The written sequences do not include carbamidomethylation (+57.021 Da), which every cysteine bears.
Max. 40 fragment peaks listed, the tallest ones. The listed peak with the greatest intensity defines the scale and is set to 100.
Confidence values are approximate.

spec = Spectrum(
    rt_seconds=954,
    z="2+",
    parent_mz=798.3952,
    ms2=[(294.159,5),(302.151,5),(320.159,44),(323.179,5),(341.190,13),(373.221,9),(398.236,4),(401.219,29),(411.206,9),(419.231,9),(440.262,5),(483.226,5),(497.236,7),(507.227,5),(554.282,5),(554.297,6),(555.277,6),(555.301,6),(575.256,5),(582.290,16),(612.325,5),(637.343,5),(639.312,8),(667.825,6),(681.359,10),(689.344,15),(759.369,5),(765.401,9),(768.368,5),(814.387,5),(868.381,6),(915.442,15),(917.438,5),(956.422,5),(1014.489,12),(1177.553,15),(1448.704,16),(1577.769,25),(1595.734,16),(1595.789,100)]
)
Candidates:
#1 FATVYVTENMVGHK [99%]
Formula: C72H110N18O21S; Calculated monoisotopic mass: 1594.7814 Da; Precursor error: -3.5 ppm; Share of listed intensity explained: 66%; Bond coverage: 9 of 13; Organism: Akkermansia muciniphila; Precursor neutral mass: 1594.776 Da
Interpreted peaks: 341.190: y3; 440.262: y4; 814.387: y7; 915.442: y8; 1014.489: y9; 1177.553: y10; 689.344: y12^2; 1448.704: y13; 320.159: b3; 419.231: b4; 582.290: b5; 681.359: b6; 554.282: y5-NH3; 302.151: b3-H2O; 401.219: b4-H2O; 554.297: a5; 1595.789: precursor

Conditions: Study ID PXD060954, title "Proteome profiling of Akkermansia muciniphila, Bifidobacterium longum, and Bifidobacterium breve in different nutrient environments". Sample species: Akkermansia muciniphila ATCC BAA-835. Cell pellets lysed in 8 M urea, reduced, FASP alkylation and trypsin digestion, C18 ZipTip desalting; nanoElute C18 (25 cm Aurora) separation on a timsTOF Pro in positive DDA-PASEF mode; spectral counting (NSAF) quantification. The proteins had been digested by trypsin. The data come from timsTOF Pro.